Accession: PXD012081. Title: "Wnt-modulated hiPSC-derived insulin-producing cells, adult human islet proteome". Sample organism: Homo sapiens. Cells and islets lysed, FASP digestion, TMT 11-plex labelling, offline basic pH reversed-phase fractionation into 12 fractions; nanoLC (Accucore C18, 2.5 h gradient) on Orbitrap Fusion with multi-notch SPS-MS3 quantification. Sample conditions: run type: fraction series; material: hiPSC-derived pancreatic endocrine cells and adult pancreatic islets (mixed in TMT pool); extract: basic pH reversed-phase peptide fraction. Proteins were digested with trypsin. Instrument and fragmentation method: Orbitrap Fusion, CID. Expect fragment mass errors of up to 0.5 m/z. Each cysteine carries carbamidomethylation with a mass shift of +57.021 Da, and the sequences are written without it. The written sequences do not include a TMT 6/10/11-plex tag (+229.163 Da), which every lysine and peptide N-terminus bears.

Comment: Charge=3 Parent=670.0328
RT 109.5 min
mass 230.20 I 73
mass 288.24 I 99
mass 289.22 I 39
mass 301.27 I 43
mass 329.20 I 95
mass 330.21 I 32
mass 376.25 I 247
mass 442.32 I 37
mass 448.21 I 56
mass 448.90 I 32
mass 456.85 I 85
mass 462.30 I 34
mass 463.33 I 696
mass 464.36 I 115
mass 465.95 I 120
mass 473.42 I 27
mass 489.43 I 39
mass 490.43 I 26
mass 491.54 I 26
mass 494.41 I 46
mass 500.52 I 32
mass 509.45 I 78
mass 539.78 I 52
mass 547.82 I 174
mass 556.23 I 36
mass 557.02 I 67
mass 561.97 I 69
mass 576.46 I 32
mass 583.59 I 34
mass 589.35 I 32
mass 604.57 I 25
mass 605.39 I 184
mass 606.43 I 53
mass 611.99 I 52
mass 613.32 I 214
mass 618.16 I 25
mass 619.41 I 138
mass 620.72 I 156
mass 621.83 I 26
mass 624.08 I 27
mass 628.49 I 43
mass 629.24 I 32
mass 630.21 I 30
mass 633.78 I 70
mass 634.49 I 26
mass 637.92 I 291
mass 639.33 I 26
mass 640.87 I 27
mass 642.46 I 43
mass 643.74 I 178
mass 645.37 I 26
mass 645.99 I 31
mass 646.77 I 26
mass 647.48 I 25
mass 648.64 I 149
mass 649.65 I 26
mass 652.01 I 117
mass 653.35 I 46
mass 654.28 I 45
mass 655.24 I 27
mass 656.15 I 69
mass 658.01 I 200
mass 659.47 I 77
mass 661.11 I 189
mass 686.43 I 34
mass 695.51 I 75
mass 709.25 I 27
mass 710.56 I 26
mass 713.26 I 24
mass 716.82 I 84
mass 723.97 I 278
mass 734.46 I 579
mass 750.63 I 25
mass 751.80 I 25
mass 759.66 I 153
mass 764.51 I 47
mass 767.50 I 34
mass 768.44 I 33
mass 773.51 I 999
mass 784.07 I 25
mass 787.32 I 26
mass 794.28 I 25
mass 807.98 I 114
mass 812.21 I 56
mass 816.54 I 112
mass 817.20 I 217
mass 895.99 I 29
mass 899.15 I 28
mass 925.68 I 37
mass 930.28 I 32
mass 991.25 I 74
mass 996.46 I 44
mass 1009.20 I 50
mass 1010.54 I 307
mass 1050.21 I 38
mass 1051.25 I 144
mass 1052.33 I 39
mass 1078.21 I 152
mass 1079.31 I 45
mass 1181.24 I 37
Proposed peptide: LVYEPCSPVDGVSK
Assignment confidence: 0.99
Other possibilities: -
Mods: only the fixed ones; Mass error: +0.7 ppm; Explained intensity: 45%; Bonds covered: 9 of 13; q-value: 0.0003; Protein match: Protein sidekick-2 (SDK2, Q58EX2); Species: Homo sapiens; Order not shown by the fragments: L1-V2, E4-P5, P8-D10
Peak labels:
- y1 +K, 376.25
- y2 +S, 463.33
- y4 +GV, 619.41
- y7++ +PVD, 465.95
- y8++ +S, 509.45
- y9++ +C, 589.35
- b2 +LV, 442.32
- b3 +Y, 605.39
- b11++, 723.97
- b12++ +V, 773.51
- b13++ +S, 817.20
- y7-H2O++, 456.85
- b13-H2O++, 807.98
- y10++ or b9++, 637.92
- y5 or b4, 734.46
- y2 M+1, 464.36
- b3 M+1, 606.43